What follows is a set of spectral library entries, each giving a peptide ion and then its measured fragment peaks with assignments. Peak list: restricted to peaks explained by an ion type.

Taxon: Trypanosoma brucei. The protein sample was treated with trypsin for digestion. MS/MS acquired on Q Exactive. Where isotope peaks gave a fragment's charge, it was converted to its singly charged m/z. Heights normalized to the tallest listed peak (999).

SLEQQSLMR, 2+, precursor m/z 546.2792
101.072:65 imm(Q)
102.056:78 imm(E)
173.129:999 a2
175.120:201 y1
183.113:77 b2-H2O
201.124:387 b2
215.139:99 internal-LE-CO
240.098:120 internal-EQ-H2O
243.133:63 internal-LE
258.108:49 internal-EQ
306.160:142 y2
312.156:52 b3-H2O
330.166:55 b3
419.245:71 y3
506.278:281 y4
617.306:53 y5-NH3
634.336:300 y5
744.382:59 y6-H2O
745.368:112 y6-NH3
762.394:432 y6
873.424:61 y7-H2O
874.416:84 y7-NH3
891.437:589 y7
P(correct): 99%

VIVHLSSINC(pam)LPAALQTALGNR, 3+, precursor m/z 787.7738
110.072:41 imm(H)
175.119:85 y1
185.165:51 a2
213.160:44 b2
240.135:90 internal-PAA
346.184:67 y3
449.285:44 b4
459.268:43 y4
530.307:64 y5
562.379:46 b5
631.352:125 y6
718.430:44 b7-H2O
759.410:150 y7
831.501:117 b8-H2O
849.521:46 b8
872.498:92 y8
943.529:124 y9
963.564:162 b9
1014.572:52 y10
1094.592:44 y11-NH3
1111.624:999 y11
1137.615:186 b10
1250.692:56 b11
1782.928:49 y17-NH3
1799.952:65 y17
P(correct): 90%

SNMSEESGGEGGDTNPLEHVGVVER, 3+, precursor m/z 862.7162
104.053:65 imm(M)
110.072:103 imm(H)
115.051:60 internal-GG
175.119:220 y1
185.056:77 b2-NH3
187.072:52 internal-GE
202.083:923 b2
217.082:90 internal-SE
259.093:53 internal-EE
304.162:87 y2
315.114:48 b3-H2O
333.123:158 b3
346.126:57 internal-SEE
402.144:70 b4-H2O
403.231:156 y3
420.153:106 b4
502.298:55 y4
531.188:72 b5-H2O
624.836:48 y11++
658.391:247 y6
795.449:505 y7
845.906:49 y16-NH3++
882.925:185 y17++
924.492:265 y8
1019.483:176 y20++
1134.628:999 y10
1349.719:104 y12
1521.765:133 y14
1578.792:479 y15
1707.823:97 y16
1804.856:108 y18-NH3
1821.874:675 y18
1908.908:796 y19
2020.940:166 y20-NH3
2166.995:201 y21
2254.029:620 y22
P(correct): 99%